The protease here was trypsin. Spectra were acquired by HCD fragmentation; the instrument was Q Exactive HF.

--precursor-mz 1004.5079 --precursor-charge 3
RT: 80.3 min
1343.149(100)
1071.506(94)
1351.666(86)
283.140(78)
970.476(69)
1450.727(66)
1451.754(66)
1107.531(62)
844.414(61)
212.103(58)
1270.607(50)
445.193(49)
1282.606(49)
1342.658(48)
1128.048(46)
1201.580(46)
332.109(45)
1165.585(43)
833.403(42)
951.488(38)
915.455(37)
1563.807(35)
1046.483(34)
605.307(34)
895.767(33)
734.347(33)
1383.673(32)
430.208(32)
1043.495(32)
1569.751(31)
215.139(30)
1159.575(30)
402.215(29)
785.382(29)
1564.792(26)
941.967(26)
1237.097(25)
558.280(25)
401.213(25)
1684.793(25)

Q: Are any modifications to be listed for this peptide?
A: Modifications to report: none.

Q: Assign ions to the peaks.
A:
401.213	y3
605.307	y5
734.347	y6
833.403	y7
970.476	y8
1107.531	y9
1270.607	y10
1383.673	y11
1569.751	y12
785.382	y12(2+)
1684.793	y13
941.967	y15(2+)
1071.506	y18(2+)
1128.048	y19(2+)
1201.580	y20(2+)
1237.097	y21(2+)
1342.658	y23(2+)
215.139	b2
212.103	internal PN
283.140	internal PNA
430.208	internal PNAF
1343.149	y23(2+) isotope

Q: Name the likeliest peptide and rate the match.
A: ITIPNAFLGSDVVDWLYHHVEGFPER
Estimated confidence: very high, 99%

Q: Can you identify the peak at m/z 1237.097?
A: The ion y21(2+) accounts for m/z 1237.097: the last 21 residues (AFLGSDVVDWLYHHVEGFPER), charge 2+.